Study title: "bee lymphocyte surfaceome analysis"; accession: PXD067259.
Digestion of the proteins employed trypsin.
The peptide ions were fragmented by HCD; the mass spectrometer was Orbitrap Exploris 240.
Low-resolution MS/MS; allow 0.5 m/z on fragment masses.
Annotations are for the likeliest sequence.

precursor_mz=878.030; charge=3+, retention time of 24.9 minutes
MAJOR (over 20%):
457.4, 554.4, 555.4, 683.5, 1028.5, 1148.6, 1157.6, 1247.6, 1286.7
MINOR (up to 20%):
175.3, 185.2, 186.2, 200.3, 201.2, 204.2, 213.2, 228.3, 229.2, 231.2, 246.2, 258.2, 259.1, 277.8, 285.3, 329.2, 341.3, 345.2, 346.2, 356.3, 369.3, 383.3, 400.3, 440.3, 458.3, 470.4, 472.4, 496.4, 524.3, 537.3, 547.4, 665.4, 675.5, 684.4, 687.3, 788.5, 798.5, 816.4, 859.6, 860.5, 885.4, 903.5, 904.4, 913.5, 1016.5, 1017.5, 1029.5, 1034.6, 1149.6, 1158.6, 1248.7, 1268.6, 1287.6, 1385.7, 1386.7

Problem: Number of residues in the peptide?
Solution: 23 residues in total.

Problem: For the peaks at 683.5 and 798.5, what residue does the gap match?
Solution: The spacing comes out at 115.0. That corresponds to aspartate (D), residue mass 115.0.

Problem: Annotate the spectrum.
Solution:
y1+ +R: 175.3
y3+ +PQ: 400.3
y4+ +G: 457.4
y5+ +P: 554.4
y5++: 277.8
y6+ +E: 683.5
y7+ +D: 798.5
y8+ +D: 913.5
y9+ +D: 1028.5
y10+ +E: 1157.6
y11+ +E: 1286.7
y12+ +V: 1385.7
b2+ +DD: 231.2
b5+ +VGH: 524.3
b6+ +Y: 687.3
b7+ +E: 816.4
b8+ +S: 903.5
b9+ +M: 1034.6
b10+ +N: 1148.6
b11+ +V: 1247.6
y2-H2O+: 285.3
y3-NH3+: 383.3
y4-NH3+: 440.3
y11-H2O+: 1268.6
b2-H2O+: 213.2
b4-H2O+: 369.3
b8-H2O+: 885.4
b9-H2O+: 1016.5
a5+: 496.4
a7+: 788.5
y4+ iso1: 458.3
y5+ iso1: 555.4
y6+ iso1: 684.4
b8+ iso1: 904.4
b9-H2O+ iso1: 1017.5
y9+ iso1: 1029.5
b10+ iso1: 1149.6
y10+ iso1: 1158.6
b11+ iso1: 1248.7
y11+ iso1: 1287.6
y12+ iso1: 1386.7

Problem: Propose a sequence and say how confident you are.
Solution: DDVGHYESMNVVEEDDDEPGPQR
Conf.: very strong

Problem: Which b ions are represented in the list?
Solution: b2, b5, b6, b7, b8, b9, b10 and b11.

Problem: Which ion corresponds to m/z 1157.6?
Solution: The peak at m/z 1157.6 belongs to y10+, i.e. the last 10 residues (EDDDEPGPQR), charge 1+.

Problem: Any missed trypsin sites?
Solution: Zero.